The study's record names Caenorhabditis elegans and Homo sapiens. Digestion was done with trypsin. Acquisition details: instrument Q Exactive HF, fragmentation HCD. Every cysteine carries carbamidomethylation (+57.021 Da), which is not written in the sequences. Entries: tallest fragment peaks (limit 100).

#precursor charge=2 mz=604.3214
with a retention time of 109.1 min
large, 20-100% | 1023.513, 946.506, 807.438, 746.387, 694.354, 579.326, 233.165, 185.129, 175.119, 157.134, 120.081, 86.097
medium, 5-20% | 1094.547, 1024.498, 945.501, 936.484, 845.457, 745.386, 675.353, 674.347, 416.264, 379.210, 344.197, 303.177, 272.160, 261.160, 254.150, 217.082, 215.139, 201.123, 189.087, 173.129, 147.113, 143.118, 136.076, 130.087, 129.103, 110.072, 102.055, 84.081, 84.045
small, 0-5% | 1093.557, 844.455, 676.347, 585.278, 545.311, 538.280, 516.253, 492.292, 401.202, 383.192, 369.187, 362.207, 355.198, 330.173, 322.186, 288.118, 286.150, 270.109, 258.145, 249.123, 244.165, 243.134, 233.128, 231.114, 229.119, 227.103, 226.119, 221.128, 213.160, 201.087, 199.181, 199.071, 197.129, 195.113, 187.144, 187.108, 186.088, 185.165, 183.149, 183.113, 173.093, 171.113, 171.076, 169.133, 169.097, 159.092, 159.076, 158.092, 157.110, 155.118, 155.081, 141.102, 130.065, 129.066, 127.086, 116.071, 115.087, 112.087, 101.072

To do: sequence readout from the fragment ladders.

With m/z 604.3214 and charge 2+, the precursor has a neutral mass of 1206.628 Da.

For the y series, read from the C-terminus and start from water plus a proton (19.018):
y1 175.119: +156.101 = R
y2 322.186: +147.067 = F
y3 379.210: +57.024 = G
y4 492.292: +113.082 = L/I
y5 579.326: +87.034 = S
y6 694.354: +115.028 = D
y7 807.438: +113.084 = L/I
y8 936.484: +129.046 = E
y9 1023.513: +87.029 = S
y10 1094.547: +71.034 = A
Between the last y ion and the whole peptide (MH+): 113.09 = L/I

b fragments, read from the N-terminus, starting with one proton (1.007):
b2 185.129: +184.122 = a gap consistent with A + L/I
b3 272.160: +87.031 = S
b4 401.202: +129.042 = E

Result: LASEIDSLGFR, 1206.624 Da (calculated). The steps do not tell L from I, so the letters chosen there are not shown by the ladders.

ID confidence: 0.99
Peaks accounted for: 84.045 imm(E-H2O); 86.097 imm(L/I); 102.055 imm(E); 112.087 imm(R-NH3); 120.081 imm(F); 143.118 int LG-CO; 157.110 y1-H2O+; 157.134 a2+; 158.092 y1-NH3+; 159.076 int AS; 171.113 int LG; 173.129 int SL-CO; 175.119 y1+; 183.113 int SL-H2O; 185.129 b2+; 189.087 int SE-CO; 199.071 int SE-H2O; 201.123 int SL; 215.139 int EI-CO; 217.082 int SE; 229.119 int ID; 243.134 int EI; 244.165 a3+; 254.150 b3-H2O+; 258.145 int SLG; 270.109 int ASE-H2O; 272.160 b3+; 288.118 int ASE; 322.186 y2+; 379.210 y3+; 383.192 b4-H2O+; 401.202 b4+; 492.292 y4+; 579.326 y5+; 676.347 y6-H2O+; 694.354 y6+; 807.438 y7+; 936.484 y8+; 1023.513 y9+; 1094.547 y10+
Probable second peptide in the scan: LFTVAEEIGAR, charge 2, m/z 603.33; its peaks: 261.160 b2+; 303.177 y3+; 362.207 b3+; 416.264 y4+; 674.347 y6+; 745.386 y7+; 844.455 y8+; 945.501 y9+